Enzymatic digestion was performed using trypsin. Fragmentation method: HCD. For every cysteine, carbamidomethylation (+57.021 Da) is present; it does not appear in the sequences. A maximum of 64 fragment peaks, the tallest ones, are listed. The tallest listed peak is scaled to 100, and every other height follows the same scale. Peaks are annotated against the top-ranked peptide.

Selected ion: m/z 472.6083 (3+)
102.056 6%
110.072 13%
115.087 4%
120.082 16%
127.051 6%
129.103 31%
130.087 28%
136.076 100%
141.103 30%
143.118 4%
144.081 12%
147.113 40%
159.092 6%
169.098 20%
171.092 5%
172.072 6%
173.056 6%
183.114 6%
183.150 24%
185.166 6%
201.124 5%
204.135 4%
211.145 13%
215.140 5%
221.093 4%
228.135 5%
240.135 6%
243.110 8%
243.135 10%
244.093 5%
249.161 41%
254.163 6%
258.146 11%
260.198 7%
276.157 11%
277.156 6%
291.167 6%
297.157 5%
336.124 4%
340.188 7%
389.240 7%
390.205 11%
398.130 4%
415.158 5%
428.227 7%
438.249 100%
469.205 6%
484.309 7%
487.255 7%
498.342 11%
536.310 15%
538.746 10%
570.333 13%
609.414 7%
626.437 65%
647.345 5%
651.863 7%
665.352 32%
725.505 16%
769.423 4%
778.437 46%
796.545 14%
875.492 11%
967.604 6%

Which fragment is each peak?
147.113 is y1+ +K | 260.198 is y2+ +L | 626.437 is y5+ +PRI | 725.505 is y6+ +V | 796.545 is y7+ +A | 967.604 is y9+ +GN | 484.309 is y9++ | 570.333 is y11++ +GD | 651.863 is y12++ +Y | 277.156 is b2+ +IY | 129.103 is y1-H2O+ | 130.087 is y1-NH3+ | 609.414 is y5-NH3+ | 249.161 is a2+ | 243.110 is int GNA | 136.076 is immonium Y

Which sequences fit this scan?
- IYGDGNAVPRILK | 99%

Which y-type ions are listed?
y1, y2, y5, y6, y7, y9, y11 and y12.

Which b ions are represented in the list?
b2.

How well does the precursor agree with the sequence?
Computed m/z 472.6050, giving +6.9 ppm error.

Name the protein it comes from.
Bifunctional UDP-N-acetylglucosamine 2-epimerase/N-acetylmannosamine kinase (GNE, Q9Y223), residues 360 to 372.